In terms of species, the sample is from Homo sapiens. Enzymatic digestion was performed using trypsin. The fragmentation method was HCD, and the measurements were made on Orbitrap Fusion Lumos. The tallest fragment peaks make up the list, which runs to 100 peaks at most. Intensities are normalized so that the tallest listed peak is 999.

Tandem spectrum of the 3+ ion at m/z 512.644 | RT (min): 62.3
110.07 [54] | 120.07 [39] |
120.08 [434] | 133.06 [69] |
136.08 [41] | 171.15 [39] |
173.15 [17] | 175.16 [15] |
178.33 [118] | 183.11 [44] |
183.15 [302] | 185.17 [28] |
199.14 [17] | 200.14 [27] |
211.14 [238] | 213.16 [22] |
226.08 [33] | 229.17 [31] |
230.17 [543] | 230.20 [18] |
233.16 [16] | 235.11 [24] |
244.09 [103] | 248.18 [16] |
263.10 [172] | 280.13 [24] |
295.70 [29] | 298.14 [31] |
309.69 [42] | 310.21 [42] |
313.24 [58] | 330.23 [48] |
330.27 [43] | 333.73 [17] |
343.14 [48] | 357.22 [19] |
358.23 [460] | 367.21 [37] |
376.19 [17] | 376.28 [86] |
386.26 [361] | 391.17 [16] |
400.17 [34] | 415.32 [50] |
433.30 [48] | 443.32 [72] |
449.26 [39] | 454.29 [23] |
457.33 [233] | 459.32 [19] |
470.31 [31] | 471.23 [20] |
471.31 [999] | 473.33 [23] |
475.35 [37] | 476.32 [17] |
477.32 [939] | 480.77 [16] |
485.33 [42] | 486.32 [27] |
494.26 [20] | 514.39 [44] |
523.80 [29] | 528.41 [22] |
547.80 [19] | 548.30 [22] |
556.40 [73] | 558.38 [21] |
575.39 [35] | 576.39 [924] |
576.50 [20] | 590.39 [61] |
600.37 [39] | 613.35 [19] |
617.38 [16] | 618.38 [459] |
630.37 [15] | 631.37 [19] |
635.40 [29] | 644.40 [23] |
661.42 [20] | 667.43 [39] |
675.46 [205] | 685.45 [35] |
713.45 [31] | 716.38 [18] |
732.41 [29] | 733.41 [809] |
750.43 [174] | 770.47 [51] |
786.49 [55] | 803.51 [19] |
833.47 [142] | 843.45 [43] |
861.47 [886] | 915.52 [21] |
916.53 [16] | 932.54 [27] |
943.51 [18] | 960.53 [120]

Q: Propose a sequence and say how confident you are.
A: (tmt)-QLFDQVVK(tmt)T
How sure: 0.99

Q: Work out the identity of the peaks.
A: b2 at 471.31; y2 at 477.32; y3 at 576.39; b5 at 861.47; b4 at 733.41; intact tag at 230.17; b1 at 358.23; b3 at 618.38; imm(F) at 120.08; internal VK(tmt) at 457.33; y4 at 675.46; internal FD at 263.10; a5 at 833.47; b6 at 960.53; internal DQ at 244.09; internal VVK(tmt) at 556.40; a2 at 443.32; a3 at 590.39; y5-NH3 at 786.49; a1 at 330.23; b5-H2O at 843.45; y1 at 120.07; b3-H2O at 600.37; internal VV-CO at 171.15; a6 at 932.54; internal FD-CO at 235.11; b2-NH3 at 454.29; y3-H2O at 558.38; y2-H2O at 459.32; b6-NH3 at 943.51; b4-NH3 at 716.38; internal VV at 199.14